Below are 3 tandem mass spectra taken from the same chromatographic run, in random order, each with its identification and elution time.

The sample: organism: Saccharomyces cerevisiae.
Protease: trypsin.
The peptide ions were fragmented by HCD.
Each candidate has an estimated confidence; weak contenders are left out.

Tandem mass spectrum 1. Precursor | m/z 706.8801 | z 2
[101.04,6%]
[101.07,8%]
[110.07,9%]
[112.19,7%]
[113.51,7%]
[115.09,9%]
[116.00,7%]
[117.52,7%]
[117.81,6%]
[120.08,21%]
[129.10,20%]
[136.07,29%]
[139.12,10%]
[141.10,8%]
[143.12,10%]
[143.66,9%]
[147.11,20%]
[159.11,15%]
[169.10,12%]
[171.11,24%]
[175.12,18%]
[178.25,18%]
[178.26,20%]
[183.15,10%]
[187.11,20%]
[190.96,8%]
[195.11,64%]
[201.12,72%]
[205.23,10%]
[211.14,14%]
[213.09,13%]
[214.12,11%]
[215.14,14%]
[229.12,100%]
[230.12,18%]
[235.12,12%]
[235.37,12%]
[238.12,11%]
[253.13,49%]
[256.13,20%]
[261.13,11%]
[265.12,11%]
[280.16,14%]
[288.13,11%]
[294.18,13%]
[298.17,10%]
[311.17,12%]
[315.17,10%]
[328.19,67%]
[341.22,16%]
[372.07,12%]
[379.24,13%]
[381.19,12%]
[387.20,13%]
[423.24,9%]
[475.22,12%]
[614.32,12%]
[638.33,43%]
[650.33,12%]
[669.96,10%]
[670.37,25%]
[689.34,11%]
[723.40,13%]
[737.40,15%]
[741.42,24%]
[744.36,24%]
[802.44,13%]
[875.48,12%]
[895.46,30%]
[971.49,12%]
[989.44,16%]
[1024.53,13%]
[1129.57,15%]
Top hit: AVLSFSAVGSLQPH - 99%
Fragment matches: y2 at 253.13; y6 at 638.33; y9 at 895.46; b2 at 171.11; F immonium at 120.08; y7 at 737.40; y11 at 1129.57; y10-H2O at 1024.53; y2-H2O at 235.12; y3 at 381.19; a2 at 143.12; H immonium at 110.07; Q immonium at 101.07
Recorded at 93.4 min

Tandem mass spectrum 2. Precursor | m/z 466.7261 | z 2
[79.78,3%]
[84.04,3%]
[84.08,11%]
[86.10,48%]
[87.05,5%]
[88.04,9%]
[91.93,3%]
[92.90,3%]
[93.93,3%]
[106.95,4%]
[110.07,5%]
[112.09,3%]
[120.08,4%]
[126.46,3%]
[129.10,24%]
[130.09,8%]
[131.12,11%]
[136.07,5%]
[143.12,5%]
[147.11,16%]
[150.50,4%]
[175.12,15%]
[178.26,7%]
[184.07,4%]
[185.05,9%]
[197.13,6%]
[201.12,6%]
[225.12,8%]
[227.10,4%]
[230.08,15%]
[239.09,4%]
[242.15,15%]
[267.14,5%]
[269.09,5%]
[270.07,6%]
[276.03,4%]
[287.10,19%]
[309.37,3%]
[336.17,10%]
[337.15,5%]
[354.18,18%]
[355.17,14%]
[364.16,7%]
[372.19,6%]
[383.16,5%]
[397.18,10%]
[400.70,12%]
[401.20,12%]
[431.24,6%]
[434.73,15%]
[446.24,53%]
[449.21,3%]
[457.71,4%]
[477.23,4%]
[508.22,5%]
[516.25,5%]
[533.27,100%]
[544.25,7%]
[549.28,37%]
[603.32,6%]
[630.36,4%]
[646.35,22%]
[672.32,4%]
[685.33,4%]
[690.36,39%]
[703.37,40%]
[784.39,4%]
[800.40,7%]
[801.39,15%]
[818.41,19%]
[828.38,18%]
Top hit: NN(deam)GISPSSR - 98%
Fragment matches: y5 at 533.27; y4 at 446.24; L/I immonium at 86.10; y7 at 703.37; y6 at 646.35; b3 at 287.10; y8 at 818.41; y1 at 175.12; b2 at 230.08; b3-NH3 at 270.07; int(IS) at 201.12; y5²⁺ at 267.14; a1 at 87.05; b4-NH3 at 383.16; b3-H2O at 269.09; R-NH3 immonium at 112.09
Recorded at 43.6 min

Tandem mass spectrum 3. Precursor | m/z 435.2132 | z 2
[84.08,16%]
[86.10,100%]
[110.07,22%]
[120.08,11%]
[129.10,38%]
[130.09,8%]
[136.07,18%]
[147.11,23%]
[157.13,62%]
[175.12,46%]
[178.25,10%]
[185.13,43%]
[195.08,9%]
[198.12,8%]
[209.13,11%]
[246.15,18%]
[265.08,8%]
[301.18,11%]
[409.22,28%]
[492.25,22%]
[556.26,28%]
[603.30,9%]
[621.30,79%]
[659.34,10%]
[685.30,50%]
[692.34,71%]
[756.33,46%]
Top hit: LAEM(ox)YAR - 98%
Fragment matches: L/I immonium at 86.10; y5-CH4SO at 621.30; y6-CH4SO at 692.34; a2 at 157.13; y5 at 685.30; y6 at 756.33; y1 at 175.12; b2 at 185.13; y4 at 556.26; y3 at 409.22; y4-CH4SO at 492.25; Y immonium at 136.07
Recorded at 49.8 min